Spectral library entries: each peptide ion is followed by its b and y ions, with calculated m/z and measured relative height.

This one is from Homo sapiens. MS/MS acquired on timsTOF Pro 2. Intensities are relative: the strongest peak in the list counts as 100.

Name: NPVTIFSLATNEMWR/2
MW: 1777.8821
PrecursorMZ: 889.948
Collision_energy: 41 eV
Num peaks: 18
311.171 42 b(3)
361.198 59 y(2)
412.219 29 b(4)
525.303 87 b(5)
621.281 49 y(4)
672.372 100 b(6)
735.324 65 y(5)
759.404 44 b(7)
836.372 9 y(6)
872.488 23 b(8)
907.409 19 y(7)
943.525 20 b(9)
1020.493 20 y(8)
1107.525 55 y(9)
1254.594 71 y(10)
1367.678 19 y(11)
1468.725 33 y(12)
1567.794 21 y(13)

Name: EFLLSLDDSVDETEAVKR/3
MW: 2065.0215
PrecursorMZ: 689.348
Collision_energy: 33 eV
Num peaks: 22
277.118 40 b(2)
390.202 61 b(3)
473.319 30 y(4)
474.243 36 y(8)²⁺
503.286 16 b(4)
567.293 49 y(10)²⁺
590.318 36 b(5)
602.362 19 y(5)
624.807 27 y(11)²⁺
682.320 40 y(12)²⁺
703.403 20 b(6)
703.410 13 y(6)
738.862 54 y(13)²⁺
782.378 100 y(14)²⁺
832.452 17 y(7)
838.921 59 y(15)²⁺
895.463 31 y(16)²⁺
947.479 4 y(8)
1046.548 18 y(9)
1133.580 9 y(10)
1363.626 18 b(12)
1363.634 4 y(12)

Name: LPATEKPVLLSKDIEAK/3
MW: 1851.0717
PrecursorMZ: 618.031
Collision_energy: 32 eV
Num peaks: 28
282.181 51 b(3)
395.719 100 y(7)²⁺
452.261 40 y(8)²⁺
475.289 81 b(9)²⁺
531.832 45 b(10)²⁺
575.304 14 y(5)
575.348 60 b(11)²⁺
606.864 68 y(11)²⁺
640.366 27 b(6)
670.911 32 y(12)²⁺
696.909 53 b(13)²⁺
703.398 15 y(6)
735.432 48 y(13)²⁺
737.419 31 b(7)
753.451 27 b(14)²⁺
785.956 38 y(14)²⁺
790.430 42 y(7)
817.972 56 b(15)²⁺
821.475 49 y(15)²⁺
836.488 21 b(8)
853.490 56 b(16)²⁺
870.001 30 y(16)²⁺
903.515 42 y(8)
949.572 6 b(9)
1016.599 25 y(9)
1062.656 32 b(10)
1115.667 19 y(10)
1212.720 19 y(11)

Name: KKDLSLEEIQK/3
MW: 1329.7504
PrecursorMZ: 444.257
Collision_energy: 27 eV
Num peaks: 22
257.197 4 b(2)
259.153 18 y(4)²⁺
275.171 39 y(2)
372.224 29 b(3)
380.216 23 y(6)²⁺
388.255 26 y(3)
407.737 19 b(7)²⁺
472.258 18 b(8)²⁺
485.308 14 b(4)
517.298 61 y(4)
537.787 8 y(9)²⁺
572.340 54 b(5)
592.830 16 b(10)²⁺
601.835 30 y(10)²⁺
646.341 100 y(5)
685.424 16 b(6)
759.425 36 y(6)
814.467 17 b(7)
846.457 13 y(7)
943.509 32 b(8)
1056.594 18 b(9)
1074.568 7 y(9)

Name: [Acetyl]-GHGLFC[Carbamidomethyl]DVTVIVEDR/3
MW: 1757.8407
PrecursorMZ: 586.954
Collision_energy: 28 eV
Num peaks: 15
316.174 18 y(5)²⁺
415.169 30 b(7)²⁺
464.703 21 b(8)²⁺
465.766 45 y(8)²⁺
515.227 43 b(9)²⁺
518.257 55 y(4)
523.280 26 y(9)²⁺
631.341 100 y(5)
730.409 27 y(6)
735.358 26 b(13)²⁺
792.872 31 b(14)²⁺
829.330 23 b(7)
831.457 24 y(7)
930.525 14 y(8)
1128.514 18 b(10)

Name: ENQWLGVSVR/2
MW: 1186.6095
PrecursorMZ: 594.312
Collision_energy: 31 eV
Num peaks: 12
244.093 27 b(2)
361.219 90 y(3)
372.151 18 b(3)
460.288 15 y(4)
517.309 100 y(5)
558.231 22 b(4)
630.393 83 y(6)
671.315 15 b(5)
728.336 15 b(6)
816.473 89 y(7)
827.405 15 b(7)
944.531 10 y(8)

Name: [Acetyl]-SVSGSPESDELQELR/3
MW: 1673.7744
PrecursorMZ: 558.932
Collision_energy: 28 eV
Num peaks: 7
329.698 95 y(5)²⁺
417.246 54 y(3)
460.204 57 b(5)
545.304 100 y(4)
658.388 88 y(5)
1017.401 54 b(10)
1130.485 10 b(11)

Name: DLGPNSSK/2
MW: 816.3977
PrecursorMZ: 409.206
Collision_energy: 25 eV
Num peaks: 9
229.118 13 b(2)
234.145 11 y(2)
286.140 8 b(3)
321.177 9 y(3)
435.220 9 y(4)
497.235 12 b(5)
532.273 15 y(5)
589.294 100 y(6)
702.378 9 y(7)